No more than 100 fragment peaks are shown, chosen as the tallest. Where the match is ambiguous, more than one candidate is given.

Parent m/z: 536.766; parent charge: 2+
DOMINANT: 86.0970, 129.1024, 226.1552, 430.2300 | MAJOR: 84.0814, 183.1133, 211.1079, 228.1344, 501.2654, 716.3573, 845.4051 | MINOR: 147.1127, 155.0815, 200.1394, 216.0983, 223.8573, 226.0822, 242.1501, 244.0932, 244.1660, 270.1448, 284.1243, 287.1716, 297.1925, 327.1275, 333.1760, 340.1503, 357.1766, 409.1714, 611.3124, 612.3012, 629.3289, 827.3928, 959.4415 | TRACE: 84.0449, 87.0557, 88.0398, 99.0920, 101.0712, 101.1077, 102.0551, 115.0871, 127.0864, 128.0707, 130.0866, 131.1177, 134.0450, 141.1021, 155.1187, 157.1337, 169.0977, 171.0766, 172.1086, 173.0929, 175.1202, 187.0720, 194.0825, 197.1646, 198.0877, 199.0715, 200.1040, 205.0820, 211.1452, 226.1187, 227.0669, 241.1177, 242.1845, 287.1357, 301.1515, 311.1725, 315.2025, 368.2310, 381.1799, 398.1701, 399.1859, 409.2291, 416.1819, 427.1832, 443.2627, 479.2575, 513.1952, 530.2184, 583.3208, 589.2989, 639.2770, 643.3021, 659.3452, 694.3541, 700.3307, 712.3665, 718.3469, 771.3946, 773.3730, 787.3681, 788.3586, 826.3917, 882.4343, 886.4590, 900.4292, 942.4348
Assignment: LNESQAPKAD
ID confidence: 99%
Not ruled out: none in contention
Chemical formula: C44H73N13O18 | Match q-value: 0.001 | Measured neutral mass: 1071.517 Da | Termini: one end was not made by the enzyme | Residues the ladder does not order: none
Identified fragments:
E-H2O immonium: 84.0449
K-NH3 immonium: 84.0814
L/I immonium: 86.0970
N immonium: 87.0557
D immonium: 88.0398
Q immonium: 101.0712
K immonium: 101.1077
E immonium: 102.0551
y1+: 134.0450
internal AP-CO: 141.1021
internal AP: 169.0977
internal QA-CO: 172.1086
y2-H2O+: 187.0720
internal SQ-H2O: 198.0877
internal QA: 200.1040
a2+: 200.1394
y2+: 205.0820
b2-NH3+: 211.1079
internal SQ: 216.0983
internal NE-H2O: 226.0822
internal PK: 226.1552
b2+: 228.1344
internal NE: 244.0932
internal SQA: 287.1357
internal APK: 297.1925
y3+: 333.1760
b3-NH3+: 340.1503
b3+: 357.1766
internal APKA: 368.2310
b4-NH3+: 427.1832
y4+: 430.2300
y5+: 501.2654
y6-H2O+: 611.3124
y6-NH3+: 612.3012
y6+: 629.3289
b6+: 643.3021
y7+: 716.3573
y8-H2O+: 827.3928
y8+: 845.4051
y9+: 959.4415

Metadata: Source species: Saccharomyces cerevisiae. Sample details: material: cell lysate; extract: GFP-Trap immunoprecipitate. Digestion protease: trypsin. The data come from Q Exactive HF. Multiply charged fragments may be listed at their singly charged m/z, since the data were charge-deconvoluted.